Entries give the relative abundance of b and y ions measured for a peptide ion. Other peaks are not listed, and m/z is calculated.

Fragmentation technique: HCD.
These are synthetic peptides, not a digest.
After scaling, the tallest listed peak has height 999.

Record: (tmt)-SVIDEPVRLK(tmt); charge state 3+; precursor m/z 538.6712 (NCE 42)
[317.202, 340] (b1),[323.234, 40] (y3^2+),[372.768, 10] (y4^2+),[376.276, 440] (y1),[416.271, 480] (b2),[421.295, 659] (y5^2+)
[485.816, 529] (y6^2+),[489.360, 430] (y2),[529.355, 200] (b3),[543.329, 40] (y7^2+),[563.327, 40] (b8^2+),[599.871, 30] (y8^2+)
[644.382, 999] (b4),[649.406, 30] (y9^2+),[773.424, 360] (b5),[841.582, 50] (y5),[870.477, 20] (b6),[969.545, 30] (b7)
[1085.652, 30] (y7),[1198.736, 10] (y8)

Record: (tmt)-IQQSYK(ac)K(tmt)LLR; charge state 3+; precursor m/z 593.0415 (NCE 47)
[175.119, 999] (y1),[288.203, 130] (y2),[343.254, 669] (b1),[379.776, 30] (y4^2+),[401.287, 120] (y3),[464.829, 30] (y5^2+)
[471.313, 509] (b2),[546.361, 30] (y6^2+),[589.877, 30] (y7^2+),[599.371, 240] (b3),[653.906, 20] (y8^2+),[686.403, 180] (b4)
[688.919, 110] (b7^2+),[717.935, 80] (y9^2+),[758.545, 30] (y4),[849.467, 110] (b5),[928.651, 30] (y5),[1019.572, 100] (b6)
[1091.714, 20] (y6),[1178.746, 60] (y7),[1306.804, 40] (y8),[1434.863, 20] (y9)

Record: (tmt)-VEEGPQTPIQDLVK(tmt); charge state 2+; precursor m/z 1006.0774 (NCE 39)
[329.239, 500] (b1),[376.276, 999] (y1),[458.281, 629] (b2),[475.344, 360] (y2),[587.324, 619] (b3),[588.428, 649] (y3)
[644.345, 450] (b4),[703.455, 190] (y4),[741.398, 40] (b5),[831.514, 180] (y5),[869.457, 350] (b6),[944.598, 30] (y6)
[970.504, 390] (b7),[1041.651, 450] (y7),[1067.557, 20] (b8),[1142.698, 110] (y8),[1180.641, 70] (b9),[1308.700, 30] (b10)
[1367.810, 60] (y10),[1423.727, 100] (b11),[1536.811, 40] (b12),[1553.874, 30] (y12)

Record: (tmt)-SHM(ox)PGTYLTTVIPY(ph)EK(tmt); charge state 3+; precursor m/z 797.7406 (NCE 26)
[376.276, 100] (y1),[423.204, 789] (y4^2+),[479.746, 340] (y5^2+),[505.318, 30] (y2),[510.245, 100] (b7^2+),[566.787, 120] (b8^2+)
[601.297, 60] (b3),[617.310, 140] (b9^2+),[667.834, 180] (b10^2+),[717.368, 130] (b11^2+),[748.348, 20] (y3),[773.910, 100] (b12^2+)
[845.401, 999] (y4),[958.485, 260] (y5),[1019.482, 20] (b7),[1057.553, 40] (y6),[1132.566, 30] (b8),[1158.601, 30] (y7)
[1259.649, 30] (y8),[1433.730, 50] (b11),[1546.814, 60] (b12)

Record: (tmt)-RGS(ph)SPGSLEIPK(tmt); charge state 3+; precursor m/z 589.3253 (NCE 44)
[193.639, 30] (b1^2+),[222.150, 40] (b2^2+),[237.168, 110] (y2^2+),[305.649, 30] (b3^2+),[376.276, 410] (y1),[386.271, 50] (b1)
[426.202, 30] (b6^2+),[443.293, 20] (b2),[469.718, 20] (b7^2+),[473.328, 999] (y2),[586.413, 40] (y3),[590.782, 20] (b9^2+)
[715.455, 20] (y4)

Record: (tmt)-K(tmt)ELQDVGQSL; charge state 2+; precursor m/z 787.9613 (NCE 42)
[132.102, 50] (y1),[219.134, 60] (y2),[536.824, 999] (b5^2+),[586.358, 60] (b6^2+),[587.428, 50] (b1),[614.869, 100] (b7^2+)
[678.898, 30] (b8^2+),[716.471, 60] (b2),[829.555, 30] (b3),[957.613, 20] (b4),[1072.640, 120] (b5),[1171.709, 10] (b6)
[1228.730, 20] (b7)

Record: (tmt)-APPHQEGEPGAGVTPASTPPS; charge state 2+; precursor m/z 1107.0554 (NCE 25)
[203.103, 60] (y2),[300.155, 999] (y3),[301.207, 50] (b1),[401.203, 60] (y4),[632.372, 20] (b4),[650.828, 10] (b11^2+)
[656.325, 200] (y7),[679.339, 10] (b12^2+),[728.873, 70] (b13^2+),[757.373, 70] (y8),[760.430, 10] (b5),[779.397, 170] (b14^2+)
[863.442, 120] (b16^2+),[889.473, 20] (b6),[906.958, 50] (b17^2+),[913.463, 10] (y10),[957.481, 190] (b18^2+),[984.500, 10] (y11)
[1006.008, 10] (b19^2+),[1075.537, 130] (b8),[1138.574, 60] (y13),[1300.648, 20] (b11),[1456.738, 30] (b13),[1557.786, 40] (b14)
[1913.955, 20] (b18)

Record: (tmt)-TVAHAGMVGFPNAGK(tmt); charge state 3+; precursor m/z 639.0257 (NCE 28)
[319.695, 90] (b4^2+),[355.213, 70] (b5^2+),[358.219, 529] (y5^2+),[376.276, 30] (y1),[383.724, 390] (b6^2+),[430.286, 10] (b2)
[431.753, 80] (y6^2+),[433.297, 160] (y2),[449.244, 430] (b7^2+),[498.779, 310] (b8^2+),[501.323, 50] (b3),[504.334, 130] (y3)
[509.798, 10] (y8^2+),[527.289, 849] (b9^2+),[600.823, 529] (b10^2+),[618.377, 120] (y4),[638.382, 70] (b4),[649.350, 10] (b11^2+)
[706.371, 40] (b12^2+),[709.419, 40] (b5),[715.430, 999] (y5),[741.890, 40] (b13^2+),[766.441, 20] (b6),[862.498, 70] (y6)
[897.481, 30] (b7),[919.520, 210] (y7),[996.550, 30] (b8),[1018.588, 40] (y8),[1053.571, 50] (b9),[1200.640, 110] (b10)
[1206.650, 20] (y10)

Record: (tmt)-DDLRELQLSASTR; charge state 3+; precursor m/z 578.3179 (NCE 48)
[175.119, 679] (y1),[276.167, 90] (y2),[345.197, 390] (b1),[363.199, 100] (y3),[365.208, 100] (b4^2+),[429.730, 90] (b5^2+)
[434.236, 100] (y4),[460.224, 999] (b2),[486.272, 80] (b6^2+),[521.268, 240] (y5),[550.301, 190] (b7^2+),[573.308, 160] (b3)
[580.823, 10] (y10^2+),[606.843, 40] (b8^2+),[634.352, 150] (y6),[637.365, 120] (y11^2+),[650.359, 60] (b9^2+),[694.878, 20] (y12^2+)
[762.410, 80] (y7),[875.495, 60] (y8),[1004.537, 50] (y9),[1099.594, 10] (b7)

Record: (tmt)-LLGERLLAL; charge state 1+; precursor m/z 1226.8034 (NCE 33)
[343.254, 468] (b1),[456.338, 510] (b2),[513.360, 191] (b3),[585.408, 999] (y5),[642.402, 404] (b4),[714.451, 64] (y6)
[771.472, 202] (y7),[798.503, 893] (b5),[884.556, 223] (y8),[911.588, 234] (b6),[1024.672, 308] (b7),[1095.709, 542] (b8)